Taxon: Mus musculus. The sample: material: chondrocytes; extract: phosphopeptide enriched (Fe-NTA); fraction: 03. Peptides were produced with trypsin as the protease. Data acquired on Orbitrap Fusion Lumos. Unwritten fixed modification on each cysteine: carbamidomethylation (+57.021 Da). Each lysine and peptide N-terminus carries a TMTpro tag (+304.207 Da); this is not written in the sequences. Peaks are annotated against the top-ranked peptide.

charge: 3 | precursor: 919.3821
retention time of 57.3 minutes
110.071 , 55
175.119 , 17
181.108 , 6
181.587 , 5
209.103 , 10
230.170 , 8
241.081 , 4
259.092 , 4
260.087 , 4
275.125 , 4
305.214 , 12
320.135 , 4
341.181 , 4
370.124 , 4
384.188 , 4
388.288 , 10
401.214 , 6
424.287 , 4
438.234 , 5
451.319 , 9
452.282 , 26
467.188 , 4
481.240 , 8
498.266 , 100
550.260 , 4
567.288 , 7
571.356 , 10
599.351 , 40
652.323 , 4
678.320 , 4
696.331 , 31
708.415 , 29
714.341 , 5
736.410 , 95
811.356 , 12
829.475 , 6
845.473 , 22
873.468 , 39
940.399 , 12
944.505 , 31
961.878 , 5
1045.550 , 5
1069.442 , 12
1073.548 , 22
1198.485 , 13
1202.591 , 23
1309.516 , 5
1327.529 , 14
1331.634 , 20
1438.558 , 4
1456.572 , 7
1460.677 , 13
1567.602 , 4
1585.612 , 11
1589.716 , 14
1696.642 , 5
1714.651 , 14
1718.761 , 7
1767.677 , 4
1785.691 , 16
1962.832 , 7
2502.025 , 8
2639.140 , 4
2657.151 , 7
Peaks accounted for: imm(H) 110.071, y1 175.119, HA-CO internal 181.108, HA internal 209.103, EE-H2O internal 241.081, EE internal 259.092, HH internal 275.125, cleaved tag 305.214, y3-NH3 384.188, y3 401.214, a1 424.287, b1 452.282, HAEE internal 467.188, y4-NH3 481.240, y4 498.266, y5-H3PO4 567.288, a2 571.356, b2 599.351, y6-H3PO4 696.331, a3 708.415, b3 736.410, y7-H3PO4 811.356, a4 845.473, b4 873.468, y8-H3PO4 940.399, b5 944.505, y16-H3PO4^2 961.878, a6 1045.550, y9-H3PO4 1069.442, b6 1073.548, y10-H3PO4 1198.485, b7 1202.591, y11-H3PO4 1327.529, b8 1331.634, y12-H3PO4 1456.572, b9 1460.677, y13-H3PO4 1585.612, b10 1589.716, y14-H3PO4 1714.651, b11 1718.761, y15-H3PO4 1785.691, b13 1962.832
Possible peptides:
- FFHHAEEEEEEEDES[Phospho]PPER	0.99
Modified residues: phosphorylation on S15
Theoretical neutral mass: 2755.1248 Da
Explained intensity: 87%
Cleavages seen: 15 of 18
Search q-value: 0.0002
Protein: Inositol hexakisphosphate and diphosphoinositol-pentakisphosphate kinase 2 (Ppip5k2, Q6ZQB6)
Position in protein: 30-48
Species: Mus musculus